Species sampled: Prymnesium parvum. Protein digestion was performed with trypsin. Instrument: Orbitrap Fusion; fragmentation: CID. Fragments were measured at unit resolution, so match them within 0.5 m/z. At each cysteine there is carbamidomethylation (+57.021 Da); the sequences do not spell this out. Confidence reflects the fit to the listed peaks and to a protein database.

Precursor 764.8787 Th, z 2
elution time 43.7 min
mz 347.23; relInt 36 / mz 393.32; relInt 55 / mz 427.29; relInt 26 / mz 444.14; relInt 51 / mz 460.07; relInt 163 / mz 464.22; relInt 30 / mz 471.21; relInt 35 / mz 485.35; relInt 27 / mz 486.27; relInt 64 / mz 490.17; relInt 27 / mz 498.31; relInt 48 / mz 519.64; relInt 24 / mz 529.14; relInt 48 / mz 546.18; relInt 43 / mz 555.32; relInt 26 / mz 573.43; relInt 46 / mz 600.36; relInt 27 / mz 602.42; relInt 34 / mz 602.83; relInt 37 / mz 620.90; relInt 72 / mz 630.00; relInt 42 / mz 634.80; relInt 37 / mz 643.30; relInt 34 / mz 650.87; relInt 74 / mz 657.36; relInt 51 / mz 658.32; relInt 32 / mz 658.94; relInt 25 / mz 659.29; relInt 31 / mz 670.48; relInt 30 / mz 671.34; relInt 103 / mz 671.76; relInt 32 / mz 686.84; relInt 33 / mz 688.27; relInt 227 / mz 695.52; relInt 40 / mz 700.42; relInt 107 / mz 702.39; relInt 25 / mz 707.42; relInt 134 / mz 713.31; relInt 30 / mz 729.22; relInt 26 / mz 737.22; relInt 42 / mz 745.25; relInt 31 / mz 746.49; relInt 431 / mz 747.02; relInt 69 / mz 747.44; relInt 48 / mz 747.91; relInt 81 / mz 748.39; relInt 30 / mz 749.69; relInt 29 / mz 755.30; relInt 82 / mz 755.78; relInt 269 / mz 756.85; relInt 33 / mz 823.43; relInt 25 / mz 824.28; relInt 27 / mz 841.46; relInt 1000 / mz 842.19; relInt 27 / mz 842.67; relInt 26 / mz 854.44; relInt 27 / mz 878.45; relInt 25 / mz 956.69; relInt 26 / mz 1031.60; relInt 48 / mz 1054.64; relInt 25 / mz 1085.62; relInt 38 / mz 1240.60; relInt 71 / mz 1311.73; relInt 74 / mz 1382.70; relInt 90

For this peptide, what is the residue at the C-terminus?
Lysine (K).

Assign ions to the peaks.
841.46 y8 | 1085.62 y10 +ED | 650.87 y12 2+ +SQ | 707.42 y13 2+ +I | 444.14 b4 | 688.27 b6 +ED | 1240.60 b11 | 1311.73 b12 +A | 1382.70 b13 +A | 823.43 y8-H2O | 427.29 b4-NH3 | 555.32 b5-H2O | 671.34 b6-NH3 | 755.78 p-H2O 2+

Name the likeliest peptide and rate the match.
#1 DISQEDPREVAAAK (confidence 99%)

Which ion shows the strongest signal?
The peak at m/z 841.46 comes from y8, that is, the last 8 residues (PREVAAAK), charge 1+.

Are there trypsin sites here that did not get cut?
1 (after R8).

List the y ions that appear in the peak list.
y8, y10, y12 and y13.